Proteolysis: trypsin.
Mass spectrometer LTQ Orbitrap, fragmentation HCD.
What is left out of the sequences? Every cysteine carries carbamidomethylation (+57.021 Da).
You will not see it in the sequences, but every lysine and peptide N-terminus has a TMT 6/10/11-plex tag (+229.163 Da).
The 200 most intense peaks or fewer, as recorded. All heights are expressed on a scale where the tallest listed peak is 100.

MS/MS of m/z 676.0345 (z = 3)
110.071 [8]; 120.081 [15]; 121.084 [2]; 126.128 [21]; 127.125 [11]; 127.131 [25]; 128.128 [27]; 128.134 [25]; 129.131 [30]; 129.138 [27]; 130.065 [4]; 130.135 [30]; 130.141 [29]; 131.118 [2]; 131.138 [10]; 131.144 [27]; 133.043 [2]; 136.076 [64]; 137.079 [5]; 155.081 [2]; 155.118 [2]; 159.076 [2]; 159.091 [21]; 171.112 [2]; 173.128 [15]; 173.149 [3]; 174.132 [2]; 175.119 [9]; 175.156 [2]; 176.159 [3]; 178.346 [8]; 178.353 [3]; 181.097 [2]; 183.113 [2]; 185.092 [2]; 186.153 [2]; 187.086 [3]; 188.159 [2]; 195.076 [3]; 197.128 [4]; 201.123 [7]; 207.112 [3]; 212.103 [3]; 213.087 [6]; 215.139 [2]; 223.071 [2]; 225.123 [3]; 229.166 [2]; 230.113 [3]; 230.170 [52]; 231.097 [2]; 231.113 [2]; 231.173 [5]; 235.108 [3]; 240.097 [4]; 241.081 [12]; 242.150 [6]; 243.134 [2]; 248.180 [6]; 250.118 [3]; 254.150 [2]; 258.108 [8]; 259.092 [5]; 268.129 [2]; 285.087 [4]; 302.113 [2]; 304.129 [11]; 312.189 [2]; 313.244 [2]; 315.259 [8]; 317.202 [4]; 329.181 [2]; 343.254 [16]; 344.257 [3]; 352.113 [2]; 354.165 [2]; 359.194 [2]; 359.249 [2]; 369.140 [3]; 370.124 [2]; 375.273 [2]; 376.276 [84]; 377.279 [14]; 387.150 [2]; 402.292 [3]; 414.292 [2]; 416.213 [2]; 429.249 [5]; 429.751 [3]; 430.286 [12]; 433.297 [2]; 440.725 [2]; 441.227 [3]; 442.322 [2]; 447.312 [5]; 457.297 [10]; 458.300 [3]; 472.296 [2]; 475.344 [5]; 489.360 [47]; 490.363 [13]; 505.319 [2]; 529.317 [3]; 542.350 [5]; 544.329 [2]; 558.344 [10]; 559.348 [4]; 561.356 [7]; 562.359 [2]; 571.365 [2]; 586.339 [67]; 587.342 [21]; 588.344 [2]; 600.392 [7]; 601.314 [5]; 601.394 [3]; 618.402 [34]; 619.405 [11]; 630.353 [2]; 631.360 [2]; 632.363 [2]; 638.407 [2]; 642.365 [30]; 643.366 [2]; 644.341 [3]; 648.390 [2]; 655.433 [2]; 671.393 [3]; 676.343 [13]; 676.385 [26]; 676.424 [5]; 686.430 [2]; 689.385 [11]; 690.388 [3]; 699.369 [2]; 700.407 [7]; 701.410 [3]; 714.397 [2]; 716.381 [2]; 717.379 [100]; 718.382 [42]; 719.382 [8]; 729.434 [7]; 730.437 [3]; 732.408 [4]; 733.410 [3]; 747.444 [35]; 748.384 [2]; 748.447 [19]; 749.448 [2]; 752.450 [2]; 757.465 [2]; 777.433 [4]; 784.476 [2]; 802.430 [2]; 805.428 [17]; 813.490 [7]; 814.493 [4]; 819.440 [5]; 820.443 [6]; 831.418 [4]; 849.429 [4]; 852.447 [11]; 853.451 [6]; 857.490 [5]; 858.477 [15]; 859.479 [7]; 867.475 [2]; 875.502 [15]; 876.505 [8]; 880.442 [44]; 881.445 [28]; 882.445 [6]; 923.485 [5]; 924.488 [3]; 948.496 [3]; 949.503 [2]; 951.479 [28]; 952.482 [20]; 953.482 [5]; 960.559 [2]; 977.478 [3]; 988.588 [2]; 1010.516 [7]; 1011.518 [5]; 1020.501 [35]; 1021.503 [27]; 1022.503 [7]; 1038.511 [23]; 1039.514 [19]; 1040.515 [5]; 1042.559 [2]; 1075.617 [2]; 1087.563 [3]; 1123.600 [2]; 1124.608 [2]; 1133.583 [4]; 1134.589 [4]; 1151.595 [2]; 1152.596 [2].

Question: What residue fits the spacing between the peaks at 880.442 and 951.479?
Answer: The residue mass of alanine (A) is 71.037, which matches the gap of 71.037.

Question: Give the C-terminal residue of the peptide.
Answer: K, lysine.

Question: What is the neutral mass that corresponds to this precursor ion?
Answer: By the relation M = (m/z − 1.00728) × 3, M is 2025.082 Da.

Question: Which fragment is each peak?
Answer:
376.276,y1
489.360,y2
618.402,y3
747.444,y4
875.502,y5
988.588,y6
1075.617,y7
343.254,b1
457.297,b2
586.339,b3
717.379,b4
880.442,b5
951.479,b6
1038.511,b7
1151.595,b8
359.249,y1-17
600.392,y3-18
729.434,y4-18
857.490,y5-18
858.477,y5-17
429.249,y5-18^2+
699.369,b4-18
1020.501,b7-18
1133.583,b8-18
315.259,a1
558.344,a3
689.385,a4
852.447,a5
923.485,a6
1010.516,a7
1123.600,a8
159.076,internal AS
173.128,internal SL-28
183.113,internal SL-18
201.123,internal SL
207.112,internal YA-28
215.139,internal EL-28
225.123,internal EL-18
230.113,internal QE-28
231.097,internal EE-28
235.108,internal YA
240.097,internal QE-18
241.081,internal EE-18
242.150,internal LQ
243.134,internal EL
258.108,internal QE
259.092,internal EE
329.181,internal SLQ
369.140,internal QEE-18
387.150,internal QEE
136.076,Y immonium
230.170,cleaved tag
126.128,reporter ion
127.125,reporter ion
127.131,reporter ion
128.128,reporter ion
128.134,reporter ion
129.131,reporter ion
129.138,reporter ion
130.135,reporter ion
130.141,reporter ion
131.138,reporter ion
131.144,reporter ion
137.079,Y immonium 13C
174.132,internal SL-28 13C
231.173,cleaved tag 13C
344.257,b1 13C
377.279,y1 13C
429.751,y5-18^2+ 13C
458.300,b2 13C
490.363,y2 13C
559.348,a3 13C
587.342,b3 13C
588.344,b3 13C2
601.394,y3-18 13C
619.405,y3 13C
690.388,a4 13C
718.382,b4 13C
719.382,b4 13C2
730.437,y4-18 13C
748.447,y4 13C
749.448,y4 13C2
853.451,a5 13C
859.479,y5-17 13C
876.505,y5 13C
881.445,b5 13C
882.445,b5 13C2
924.488,a6 13C
952.482,b6 13C
953.482,b6 13C2
1011.518,a7 13C
1021.503,b7-18 13C
1022.503,b7-18 13C2
1039.514,b7 13C
1040.515,b7 13C2
1124.608,a8 13C
1134.589,b8-18 13C
1152.596,b8 13C

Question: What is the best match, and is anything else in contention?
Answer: INEMYASLQEELK [99%]

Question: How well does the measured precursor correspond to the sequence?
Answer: By calculation the m/z is 676.0359, which means an error of -2.0 ppm.

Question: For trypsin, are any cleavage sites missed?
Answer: Missed cleavages: none.

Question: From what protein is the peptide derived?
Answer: BRCA1-A complex subunit Abraxas 1 (ABRAXAS1, Q6UWZ7, Homo sapiens), residues 215 to 227.

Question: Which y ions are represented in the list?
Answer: y1, y2, y3, y4, y5, y6 and y7.